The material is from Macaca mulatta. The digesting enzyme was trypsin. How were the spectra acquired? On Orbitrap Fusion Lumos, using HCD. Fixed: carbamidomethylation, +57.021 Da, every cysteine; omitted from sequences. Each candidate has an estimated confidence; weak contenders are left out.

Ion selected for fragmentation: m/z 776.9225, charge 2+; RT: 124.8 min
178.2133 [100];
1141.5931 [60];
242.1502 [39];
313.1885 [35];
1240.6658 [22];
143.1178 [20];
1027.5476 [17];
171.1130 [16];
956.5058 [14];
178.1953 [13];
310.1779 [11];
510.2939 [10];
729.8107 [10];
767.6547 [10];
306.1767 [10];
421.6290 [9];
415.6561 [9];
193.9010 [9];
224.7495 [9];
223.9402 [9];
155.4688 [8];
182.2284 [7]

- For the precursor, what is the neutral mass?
  1551.830 Da; that is (m/z − 1.00728) times 2.

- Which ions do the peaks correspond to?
  310.18 = y2, 510.29 = y4, 956.51 = y8, 1027.55 = y9, 1141.59 = y10, 1240.67 = y11, 171.11 = b2, 242.15 = b3, 313.19 = b4, 143.12 = a2

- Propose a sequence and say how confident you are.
  GLAAVNADFALSLYK (very strong, 99%)

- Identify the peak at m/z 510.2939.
  The identity of the m/z 510.2939 peak is y4: the last 4 residues (SLYK), charge 1+.